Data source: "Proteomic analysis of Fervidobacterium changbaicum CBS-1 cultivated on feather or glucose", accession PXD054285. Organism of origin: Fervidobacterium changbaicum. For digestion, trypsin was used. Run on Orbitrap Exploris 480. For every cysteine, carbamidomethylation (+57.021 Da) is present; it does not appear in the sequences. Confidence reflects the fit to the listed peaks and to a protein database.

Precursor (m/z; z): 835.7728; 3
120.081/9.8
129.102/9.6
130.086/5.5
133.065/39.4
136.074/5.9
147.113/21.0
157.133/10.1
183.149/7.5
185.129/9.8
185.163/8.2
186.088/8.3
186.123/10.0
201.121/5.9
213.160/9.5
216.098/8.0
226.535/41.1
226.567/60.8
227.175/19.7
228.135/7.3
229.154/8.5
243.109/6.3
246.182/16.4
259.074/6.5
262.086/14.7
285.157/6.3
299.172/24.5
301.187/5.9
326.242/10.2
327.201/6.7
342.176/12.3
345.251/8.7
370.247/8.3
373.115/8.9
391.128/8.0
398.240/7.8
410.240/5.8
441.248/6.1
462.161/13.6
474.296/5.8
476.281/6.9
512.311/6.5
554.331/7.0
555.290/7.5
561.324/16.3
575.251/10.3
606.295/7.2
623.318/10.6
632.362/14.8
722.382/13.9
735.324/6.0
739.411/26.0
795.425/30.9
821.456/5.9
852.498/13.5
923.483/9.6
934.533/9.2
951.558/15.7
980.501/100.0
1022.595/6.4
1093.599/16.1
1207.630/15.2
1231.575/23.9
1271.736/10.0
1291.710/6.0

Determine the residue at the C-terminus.
Lysine, symbol K.

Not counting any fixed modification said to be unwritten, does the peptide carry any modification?
Yes, report oxidation on M12.

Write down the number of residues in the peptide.
23 residues in total.

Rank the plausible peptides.
LANVQNVLVAEM[Oxidation]NLGQYASEVVK - secure, 99%

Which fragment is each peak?
y1-H2O 129.102
y1-NH3 130.086
imm(Y) 136.074
y1 147.113
a2 157.133
b2 185.129
VL-CO internal 185.163
AN internal 186.088
VL internal 213.160
VQ internal 228.135
y2-NH3 229.154
QN internal 243.109
y2 246.182
M[Oxidation]N internal 262.086
ANV internal 285.157
b3 299.172
NVL internal 327.201
NVQ internal 342.176
y3 345.251
a4 370.247
EM[Oxidation]N-H2O internal 373.115
EM[Oxidation]N internal 391.128
b4 398.240
VQNV internal 441.248
y4 474.296
y5 561.324
b6-NH3 623.318
y6 632.362
b7-NH3 722.382
b7 739.411
y7 795.425
b8 852.498
y8 923.483
b9-NH3 934.533
b9 951.558
y9 980.501
b10 1022.595
y10 1093.599
y11 1207.630

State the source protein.
2-oxoacid:acceptor oxidoreductase subunit alpha (CBS1_05665, A0ABX5QS80), residues 329 to 351.

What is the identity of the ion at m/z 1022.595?
The annotation at m/z 1022.595 is b10, which stands for the first 10 residues (LANVQNVLVA), charge 1+.

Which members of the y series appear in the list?
y1, y2, y3, y4, y5, y6, y7, y8, y9, y10 and y11.